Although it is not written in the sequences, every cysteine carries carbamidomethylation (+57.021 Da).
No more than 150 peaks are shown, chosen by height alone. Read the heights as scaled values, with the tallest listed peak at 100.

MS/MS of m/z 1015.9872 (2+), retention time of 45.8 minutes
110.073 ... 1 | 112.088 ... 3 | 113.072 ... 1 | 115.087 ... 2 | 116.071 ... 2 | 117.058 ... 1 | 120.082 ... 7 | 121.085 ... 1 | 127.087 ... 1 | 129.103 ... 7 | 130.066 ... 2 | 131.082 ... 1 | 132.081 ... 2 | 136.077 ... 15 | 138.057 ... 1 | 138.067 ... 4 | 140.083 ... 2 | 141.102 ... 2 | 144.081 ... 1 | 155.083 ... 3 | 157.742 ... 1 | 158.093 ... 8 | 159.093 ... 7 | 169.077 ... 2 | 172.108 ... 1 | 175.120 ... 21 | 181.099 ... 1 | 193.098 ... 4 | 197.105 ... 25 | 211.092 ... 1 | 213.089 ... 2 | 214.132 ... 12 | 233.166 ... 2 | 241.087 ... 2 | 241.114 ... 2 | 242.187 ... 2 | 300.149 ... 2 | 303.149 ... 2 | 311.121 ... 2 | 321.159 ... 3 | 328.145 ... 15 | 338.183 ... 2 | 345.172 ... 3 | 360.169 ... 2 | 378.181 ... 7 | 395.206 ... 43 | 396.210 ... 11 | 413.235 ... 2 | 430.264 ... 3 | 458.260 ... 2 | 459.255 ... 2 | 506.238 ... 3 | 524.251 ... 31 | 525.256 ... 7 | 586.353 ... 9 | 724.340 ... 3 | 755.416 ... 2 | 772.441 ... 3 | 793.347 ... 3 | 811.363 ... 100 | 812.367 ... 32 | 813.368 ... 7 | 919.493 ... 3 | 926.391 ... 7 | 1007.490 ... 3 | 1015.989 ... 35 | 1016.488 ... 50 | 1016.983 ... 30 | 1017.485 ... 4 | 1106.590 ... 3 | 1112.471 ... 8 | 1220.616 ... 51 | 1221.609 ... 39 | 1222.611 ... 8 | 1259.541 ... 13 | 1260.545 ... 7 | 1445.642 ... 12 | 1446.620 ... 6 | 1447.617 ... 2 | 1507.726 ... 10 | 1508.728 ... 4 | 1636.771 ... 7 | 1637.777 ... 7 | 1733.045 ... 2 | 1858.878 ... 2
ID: GRMIKWFWDSAEEGYR
Posterior probability: 99%
Modifications: none
Calculated monoisotopic mass: 2029.9469 Da
Explained intensity: 87%
Cleavages seen: 12 of 15
Source protein: 1-aminocyclopropane-1-carboxylate synthase-like protein 1 (ACCS, Q96QU6)
Residues: 67-82
Neutral mass: 2029.960 Da
Residues the ladder does not order: G1-R2, S10-E12
Assigned peaks:
175.12: y1
338.18: y2
395.21: y3
524.25: y4
811.36: y7
926.39: y8
1112.47: y9
1259.54: y10
214.13: b2
345.17: b3
458.26: b4
586.35: b5
772.44: b6
1220.62: b9
1507.73: b12
1636.77: b13
158.09: y1-NH3
321.16: y2-NH3
378.18: y3-NH3
506.24: y4-H2O
793.35: y7-H2O
197.11: b2-NH3
328.15: b3-NH3
430.26: a4
1015.99: prec^2
242.19: internal IK
112.09: imm(R-NH3)
120.08: imm(F)
136.08: imm(Y)
159.09: imm(W)
121.09: imm(F) M+1
396.21: y3 M+1
525.26: y4 M+1
812.37: y7 M+1
813.37: y7 M+2
1016.49: prec^2 M+1
1016.98: prec^2 M+2
1017.49: prec^2 M+3
1221.61: b9 M+1
1222.61: b9 M+2
1260.55: y10 M+1
1508.73: b12 M+1
1637.78: b13 M+1

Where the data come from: Taxon: Homo sapiens. Peptides were produced with trypsin as the protease. Fragmentation | HCD.